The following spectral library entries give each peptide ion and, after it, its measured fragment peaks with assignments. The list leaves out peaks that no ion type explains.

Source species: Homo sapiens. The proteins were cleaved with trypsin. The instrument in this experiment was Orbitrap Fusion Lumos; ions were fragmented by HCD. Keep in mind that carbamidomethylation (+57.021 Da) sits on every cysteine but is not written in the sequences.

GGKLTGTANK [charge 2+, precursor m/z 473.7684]
m_z: 129.102; relInt: 100; annotation: y1-H2O
m_z: 130.084; relInt: 11; annotation: y1-NH3
m_z: 130.104; relInt: 6; annotation: y1-H2O isotope
m_z: 147.113; relInt: 22; annotation: y1
m_z: 226.115; relInt: 5; annotation: b3-NH3
m_z: 243.140; relInt: 5; annotation: b3
m_z: 244.127; relInt: 3; annotation: y2-NH3
m_z: 261.152; relInt: 4; annotation: y2
m_z: 338.215; relInt: 4; annotation: b4-H2O
m_z: 356.228; relInt: 9; annotation: b4
m_z: 416.744; relInt: 4; annotation: y8++
m_z: 440.259; relInt: 4; annotation: b5-NH3
m_z: 445.253; relInt: 2; annotation: y9++
m_z: 457.270; relInt: 4; annotation: b5
m_z: 464.757; relInt: 9; annotation: precursor-H2O++
m_z: 465.261; relInt: 13; annotation: precursor-NH3++
m_z: 490.260; relInt: 4; annotation: y5
m_z: 591.309; relInt: 19; annotation: y6
m_z: 686.379; relInt: 3; annotation: b8
m_z: 704.393; relInt: 16; annotation: y7
ID confidence: 0.99

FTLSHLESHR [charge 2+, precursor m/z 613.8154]
m_z: 120.080; relInt: 54; annotation: Imm-F
m_z: 175.119; relInt: 80; annotation: y1
m_z: 221.128; relInt: 28; annotation: a2
m_z: 231.111; relInt: 22; annotation: b2-H2O
m_z: 249.123; relInt: 24; annotation: b2
m_z: 344.194; relInt: 22; annotation: b3-H2O
m_z: 389.700; relInt: 43; annotation: y6++
m_z: 399.210; relInt: 20; annotation: y3
m_z: 433.217; relInt: 36; annotation: y7++
m_z: 489.753; relInt: 50; annotation: y8++
m_z: 528.254; relInt: 29; annotation: y4
m_z: 540.280; relInt: 58; annotation: y9++
m_z: 568.283; relInt: 13; annotation: b5-H2O
m_z: 586.292; relInt: 16; annotation: b5
m_z: 604.812; relInt: 100; annotation: precursor-H2O++
m_z: 641.333; relInt: 37; annotation: y5
m_z: 778.410; relInt: 49; annotation: y6
m_z: 828.426; relInt: 21; annotation: b7
m_z: 847.422; relInt: 21; annotation: y7-H2O
m_z: 865.422; relInt: 67; annotation: y7
m_z: 978.508; relInt: 37; annotation: y8
ID confidence: 0.99